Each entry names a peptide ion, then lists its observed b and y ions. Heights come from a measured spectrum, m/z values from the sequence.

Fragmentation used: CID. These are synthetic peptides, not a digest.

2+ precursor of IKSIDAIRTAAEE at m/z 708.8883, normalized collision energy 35
{242.186, 50} [b2],
{277.103, 30} [y2],
{314.687, 10} [b6++],
{329.218, 30} [b3],
{348.140, 20} [y3],
{371.229, 10} [b7++],
{419.177, 20} [y4],
{430.727, 30} [y8++],
{442.302, 30} [b4],
{449.279, 60} [b8++],
{488.241, 10} [y9++],
{499.803, 40} [b9++],
{520.225, 40} [y5],
{535.322, 80} [b10++],
{544.783, 90} [y10++],
{557.329, 130} [b5],
{570.840, 130} [b11++],
{588.299, 20} [y11++],
{628.366, 80} [b6],
{635.362, 999} [b12++],
{652.346, 180} [y12++],
{676.326, 330} [y6],
{741.451, 70} [b7],
{789.410, 90} [y7],
{860.447, 220} [y8],
{897.552, 60} [b8],
{975.474, 190} [y9],
{998.599, 20} [b9],
{1069.636, 70} [b10],
{1088.558, 100} [y10],
{1140.674, 110} [b11],
{1175.590, 420} [y11],
{1269.716, 60} [b12]

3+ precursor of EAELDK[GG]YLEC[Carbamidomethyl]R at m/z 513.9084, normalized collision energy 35
{175.119, 20} [y1],
{232.600, 30} [y3++],
{289.142, 160} [y4++],
{335.150, 140} [y2],
{370.673, 130} [y5++],
{400.693, 10} [b6++],
{464.192, 999} [y3],
{482.225, 40} [b7++],
{491.742, 100} [y6++],
{538.767, 20} [b8++],
{549.256, 160} [y7++],
{558.241, 20} [b5],
{577.276, 440} [y4],
{603.288, 10} [b9++],
{605.798, 70} [y8++],
{670.319, 50} [y9++],
{740.340, 80} [y5]

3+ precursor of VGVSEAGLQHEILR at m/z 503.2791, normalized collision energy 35
{157.097, 30} [b2],
{175.119, 20} [y1],
{256.166, 60} [b3],
{288.203, 20} [y2],
{334.198, 20} [y5++],
{343.198, 20} [b4],
{398.227, 20} [y6++],
{401.287, 20} [y3],
{454.769, 40} [y7++],
{472.240, 40} [b5],
{483.280, 190} [y8++],
{489.754, 20} [b10++],
{518.799, 260} [y9++],
{530.330, 10} [y4],
{543.277, 20} [b6],
{583.320, 250} [y10++],
{600.299, 30} [b7],
{626.836, 999} [y11++],
{667.389, 40} [y5],
{676.370, 699} [y12++],
{704.881, 699} [y13++]

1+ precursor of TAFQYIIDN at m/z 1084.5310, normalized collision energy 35
{448.219, 10} [b4],
{611.282, 220} [b5],
{637.319, 130} [y5],
{724.366, 999} [b6],
{765.378, 60} [y6],
{837.451, 849} [b7],
{912.446, 180} [y7],
{952.477, 759} [b8]

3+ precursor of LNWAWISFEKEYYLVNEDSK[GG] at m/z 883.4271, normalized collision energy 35
{261.156, 70} [y1],
{348.188, 200} [y2],
{353.654, 30} [y5++],
{403.188, 30} [y6++],
{414.214, 120} [b3],
{459.730, 30} [y7++],
{463.215, 100} [y3],
{485.251, 250} [b4],
{541.262, 80} [y8++],
{592.257, 190} [y4],
{638.330, 80} [b10++],
{671.330, 270} [b5],
{687.315, 50} [y10++],
{702.851, 90} [b11++],
{706.300, 999} [y5],
{751.362, 250} [y11++],
{784.414, 609} [b6],
{805.369, 759} [y6],
{815.883, 140} [y12++],
{865.914, 709} [b13++],
{871.446, 220} [b7],
{889.418, 30} [y13++],
{918.453, 509} [y7],
{922.456, 639} [b14++],
{932.934, 170} [y14++],
{971.991, 400} [b15++],
{989.476, 360} [y15++],
{1018.515, 100} [b8],
{1029.012, 40} [b16++],
{1081.516, 350} [y8],
{1082.515, 849} [y16++],
{1093.533, 250} [b17++],
{1118.034, 240} [y17++],
{1147.557, 90} [b9],
{1151.047, 140} [b18++],
{1194.563, 350} [b19++],
{1211.073, 270} [y18++],
{1244.579, 90} [y9],
{1373.622, 20} [y10],
{1404.695, 80} [b11],
{1501.717, 20} [y11],
{1567.758, 60} [b12],
{1630.760, 20} [y12],
{1730.821, 30} [b13],
{1942.974, 10} [b15]

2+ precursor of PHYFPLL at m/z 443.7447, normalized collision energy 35
{132.102, 150} [y1],
{235.119, 80} [b2],
{245.186, 40} [y2],
{321.655, 310} [b5++],
{342.239, 330} [y3],
{378.197, 599} [b6++],
{398.182, 80} [b3],
{489.307, 120} [y4],
{545.251, 340} [b4],
{642.303, 80} [b5],
{652.370, 30} [y5],
{755.388, 999} [b6]

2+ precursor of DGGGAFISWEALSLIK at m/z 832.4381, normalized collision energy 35
{260.197, 40} [y2],
{287.099, 10} [b4],
{358.136, 70} [b5],
{373.281, 80} [y3],
{460.313, 300} [y4],
{505.204, 170} [b6],
{523.798, 10} [y9++],
{573.397, 120} [y5],
{618.288, 260} [b7],
{644.434, 170} [y6],
{653.874, 30} [y11++],
{689.392, 40} [y12++],
{705.320, 110} [b8],
{717.903, 80} [y13++],
{746.414, 70} [y14++],
{773.477, 210} [y7],
{774.925, 200} [y15++],
{891.400, 100} [b9],
{959.556, 270} [y8],
{1020.442, 90} [b10],
{1046.588, 999} [y9],
{1091.479, 90} [b11],
{1159.672, 480} [y10],
{1204.563, 240} [b12],
{1291.595, 80} [b13],
{1306.741, 270} [y11],
{1377.778, 20} [y12],
{1404.679, 50} [b14],
{1517.763, 140} [b15]

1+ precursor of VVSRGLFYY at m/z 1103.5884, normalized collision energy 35
{345.145, 20} [y2],
{442.277, 360} [b4],
{492.213, 20} [y3],
{499.299, 90} [b5],
{612.383, 90} [b6],
{662.318, 20} [y5],
{759.451, 340} [b7],
{818.420, 200} [y6],
{905.452, 370} [y7],
{922.515, 999} [b8],
{1004.520, 30} [y8]

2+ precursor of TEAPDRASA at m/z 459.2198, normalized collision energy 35
{177.087, 20} [y2],
{202.616, 240} [y4++],
{231.098, 699} [b2],
{302.135, 490} [b3],
{308.656, 40} [y6++],
{344.175, 290} [y7++],
{404.225, 10} [y4],
{408.696, 10} [y8++],
{414.696, 200} [b8++],
{519.252, 20} [y5],
{616.305, 839} [y6],
{670.315, 10} [b6],
{687.342, 999} [y7],
{741.353, 40} [b7]

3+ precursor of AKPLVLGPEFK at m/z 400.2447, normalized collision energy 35
{200.139, 40} [b2],
{255.176, 200} [b5++],
{260.642, 230} [y4++],
{289.153, 460} [y5++],
{294.181, 40} [y2],
{311.718, 579} [b6++],
{340.229, 559} [b7++],
{345.695, 999} [y6++],
{410.276, 70} [b4],
{423.224, 30} [y3],
{453.276, 40} [b9++],
{500.297, 250} [y9++],
{509.345, 669} [b5],
{520.277, 579} [y4],
{577.298, 819} [y5],
{622.429, 150} [b6],
{679.450, 60} [b7],
{690.382, 320} [y6]

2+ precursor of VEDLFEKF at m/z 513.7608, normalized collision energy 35
{166.086, 140} [y1],
{229.118, 340} [b2],
{294.181, 140} [y2],
{344.145, 210} [b3],
{399.705, 30} [y6++],
{423.224, 130} [y3],
{431.221, 100} [b7++],
{457.229, 200} [b4],
{570.292, 380} [y4],
{604.298, 100} [b5],
{683.376, 150} [y5],
{733.340, 220} [b6],
{798.403, 999} [y6],
{861.435, 310} [b7],
{927.446, 110} [y7]

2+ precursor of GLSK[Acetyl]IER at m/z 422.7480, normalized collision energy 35
{171.113, 210} [b2],
{175.119, 150} [y1],
{214.629, 10} [b4++],
{258.145, 100} [b3],
{294.179, 20} [y4++],
{304.162, 330} [y2],
{337.695, 999} [y5++],
{394.237, 80} [y6++],
{417.246, 340} [y3],
{541.334, 200} [b5],
{587.351, 170} [y4],
{670.377, 150} [b6],
{674.383, 959} [y5]

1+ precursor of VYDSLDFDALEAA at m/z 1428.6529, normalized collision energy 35
{578.282, 10} [b5],
{693.309, 30} [b6],
{736.351, 20} [y7],
{840.377, 60} [b7],
{955.404, 100} [b8],
{964.462, 10} [y9],
{1026.442, 200} [b9],
{1051.494, 10} [y10],
{1139.526, 380} [b10],
{1268.568, 679} [b11],
{1329.584, 20} [y12],
{1339.605, 999} [b12]

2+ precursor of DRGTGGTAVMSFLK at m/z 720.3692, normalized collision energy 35
{260.197, 60} [y2],
{272.135, 20} [b2],
{358.670, 20} [b8++],
{407.265, 50} [y3],
{408.204, 30} [b9++],
{473.724, 20} [b10++],
{487.226, 10} [b5],
{494.297, 100} [y4],
{517.240, 30} [b11++],
{544.247, 20} [b6],
{584.805, 20} [y12++],
{625.338, 120} [y5],
{645.295, 50} [b7],
{647.316, 30} [b13++],
{662.856, 999} [y13++],
{795.443, 20} [y7],
{815.401, 200} [b9],
{896.491, 20} [y8],
{946.441, 150} [b10],
{953.512, 20} [y9],
{1010.534, 30} [y10],
{1033.473, 130} [b11],
{1111.582, 10} [y11],
{1168.603, 70} [y12],
{1180.542, 260} [b12],
{1293.626, 240} [b13]